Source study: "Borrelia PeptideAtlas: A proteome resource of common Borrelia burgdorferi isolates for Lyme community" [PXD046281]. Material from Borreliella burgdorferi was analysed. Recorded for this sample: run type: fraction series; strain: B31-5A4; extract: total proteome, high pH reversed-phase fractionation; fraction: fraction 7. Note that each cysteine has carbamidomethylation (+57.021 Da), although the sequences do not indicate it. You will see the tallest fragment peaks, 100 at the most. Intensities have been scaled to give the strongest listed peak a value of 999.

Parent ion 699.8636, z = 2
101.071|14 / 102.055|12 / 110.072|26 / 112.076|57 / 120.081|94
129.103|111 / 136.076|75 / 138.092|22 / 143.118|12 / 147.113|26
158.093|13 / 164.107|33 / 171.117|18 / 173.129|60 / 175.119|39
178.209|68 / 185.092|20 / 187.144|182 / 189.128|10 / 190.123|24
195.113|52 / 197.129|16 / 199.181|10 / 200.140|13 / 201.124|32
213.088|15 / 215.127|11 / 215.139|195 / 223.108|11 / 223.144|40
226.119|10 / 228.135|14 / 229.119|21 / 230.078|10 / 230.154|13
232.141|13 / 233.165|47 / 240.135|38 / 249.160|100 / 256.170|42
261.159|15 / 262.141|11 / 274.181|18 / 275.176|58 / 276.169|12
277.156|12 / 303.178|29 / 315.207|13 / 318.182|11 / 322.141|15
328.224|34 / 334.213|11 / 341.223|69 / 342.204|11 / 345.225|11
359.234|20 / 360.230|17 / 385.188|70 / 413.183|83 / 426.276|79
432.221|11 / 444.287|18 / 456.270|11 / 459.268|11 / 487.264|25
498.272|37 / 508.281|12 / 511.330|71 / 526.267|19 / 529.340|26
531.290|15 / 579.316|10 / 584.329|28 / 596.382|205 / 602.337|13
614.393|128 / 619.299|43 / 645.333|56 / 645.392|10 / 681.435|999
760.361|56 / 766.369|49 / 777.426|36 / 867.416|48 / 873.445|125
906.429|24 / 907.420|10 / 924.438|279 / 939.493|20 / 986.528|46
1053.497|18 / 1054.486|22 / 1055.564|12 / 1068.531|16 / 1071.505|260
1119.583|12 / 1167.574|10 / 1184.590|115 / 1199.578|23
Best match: TLLFGTFCNLGR 0.99
Chemical formula: C63H99N17O17S
Theoretical neutral mass: 1397.7126 Da
Precursor error: +0.1 ppm
Intensity explained: 29%
Precursor neutral mass: 1397.713 Da
Identified fragments:
m/z 175.119: y1
m/z 232.141: y2
m/z 345.225: y3
m/z 459.268: y4
m/z 619.299: y5
m/z 766.369: y6
m/z 867.416: y7
m/z 924.438: y8
m/z 1071.505: y9
m/z 1184.590: y10
m/z 215.139: b2
m/z 328.224: b3
m/z 158.093: y1-NH3
m/z 906.429: y8-H2O
m/z 1053.497: y9-H2O
m/z 197.129: b2-H2O
m/z 187.144: a2
m/z 318.182: internal LFG
m/z 120.081: imm. F
m/z 907.420: y8-H2O M+1
m/z 1054.486: y9-H2O M+1